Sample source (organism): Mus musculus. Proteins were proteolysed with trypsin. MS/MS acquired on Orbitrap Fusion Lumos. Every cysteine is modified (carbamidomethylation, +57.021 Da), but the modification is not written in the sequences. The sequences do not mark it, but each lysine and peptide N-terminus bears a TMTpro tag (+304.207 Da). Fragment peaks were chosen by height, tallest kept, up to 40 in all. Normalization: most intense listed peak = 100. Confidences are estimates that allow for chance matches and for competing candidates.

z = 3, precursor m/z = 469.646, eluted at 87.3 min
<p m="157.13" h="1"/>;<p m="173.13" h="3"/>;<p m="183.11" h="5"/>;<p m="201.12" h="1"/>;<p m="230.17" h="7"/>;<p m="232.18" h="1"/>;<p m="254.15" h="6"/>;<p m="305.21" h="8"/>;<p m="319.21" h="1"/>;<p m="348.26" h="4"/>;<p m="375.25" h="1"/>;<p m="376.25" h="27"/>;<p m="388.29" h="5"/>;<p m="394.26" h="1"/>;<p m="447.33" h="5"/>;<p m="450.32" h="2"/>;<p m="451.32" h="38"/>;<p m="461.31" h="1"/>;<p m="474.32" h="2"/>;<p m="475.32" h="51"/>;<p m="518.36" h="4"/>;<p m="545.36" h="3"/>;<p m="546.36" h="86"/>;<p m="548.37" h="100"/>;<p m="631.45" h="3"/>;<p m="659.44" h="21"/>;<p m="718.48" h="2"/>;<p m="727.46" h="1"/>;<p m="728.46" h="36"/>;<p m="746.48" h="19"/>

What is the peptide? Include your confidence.
#1 AVAISLPK, probability 0.99

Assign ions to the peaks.
548.37 is y2; 546.36 is b3; 475.32 is b2; 451.32 is y1; 728.46 is b5-H2O; 376.25 is b1; 659.44 is b4; 746.48 is b5; 305.21 is whole tag; 183.11 is IS-H2O internal; 447.33 is a2; 348.26 is a1; 518.36 is a3; 631.45 is a4; 173.13 is IS-CO internal; 718.48 is a5; 201.12 is IS internal

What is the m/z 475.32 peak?
The signal at m/z 475.32 corresponds to b2, namely the first 2 residues (AV), charge 1+.

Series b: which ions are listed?
b1, b2, b3, b4 and b5.

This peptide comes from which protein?
Serpin H1 (Serpinh1, P19324), residues 300 to 307.